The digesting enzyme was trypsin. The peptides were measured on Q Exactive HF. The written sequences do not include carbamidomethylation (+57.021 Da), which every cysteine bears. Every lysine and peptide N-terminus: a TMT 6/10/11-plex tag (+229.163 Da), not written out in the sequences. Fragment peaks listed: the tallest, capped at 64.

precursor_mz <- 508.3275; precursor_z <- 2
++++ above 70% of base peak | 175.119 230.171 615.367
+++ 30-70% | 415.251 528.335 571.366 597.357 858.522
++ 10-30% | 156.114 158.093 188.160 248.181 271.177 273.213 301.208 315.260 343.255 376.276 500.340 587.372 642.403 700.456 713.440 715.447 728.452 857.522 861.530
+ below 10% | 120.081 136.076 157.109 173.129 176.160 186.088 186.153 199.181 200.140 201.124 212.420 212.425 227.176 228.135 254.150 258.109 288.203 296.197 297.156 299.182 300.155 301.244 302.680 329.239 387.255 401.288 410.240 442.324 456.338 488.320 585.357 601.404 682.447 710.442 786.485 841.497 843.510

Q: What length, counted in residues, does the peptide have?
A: Length: 7 residues.

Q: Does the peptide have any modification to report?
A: No, nothing to report.

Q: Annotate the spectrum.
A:
cleaved tag	230.17
y1	175.12
b4	615.37
b2	415.25
b3	528.34
b4-18	597.36
b5	728.45
y1-17	158.09
a3	500.34
y2-17	271.18
b1	301.21
a4	587.37
a1	273.21
a5	700.46
y6	715.45
int. NL	228.14
b5-18	710.44
y2	288.20
y4	488.32
int. LS	201.12
y5	601.40
int. NL-28	200.14
int. LL-28	199.18
a2	387.26
int. LS-28	173.13
y3	401.29
y1-18	157.11
int. LL	227.18

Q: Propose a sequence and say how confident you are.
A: ANLSLLR, 99%

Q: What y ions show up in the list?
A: y1, y2, y3, y4, y5 and y6.

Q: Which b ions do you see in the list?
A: b1, b2, b3, b4 and b5.

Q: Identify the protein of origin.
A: Splicing factor, proline- and glutamine-rich (Sfpq, Q8VIJ6), residues 272 to 278.

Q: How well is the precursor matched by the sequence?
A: Calculated m/z 508.3267 implies an error of +1.6 ppm.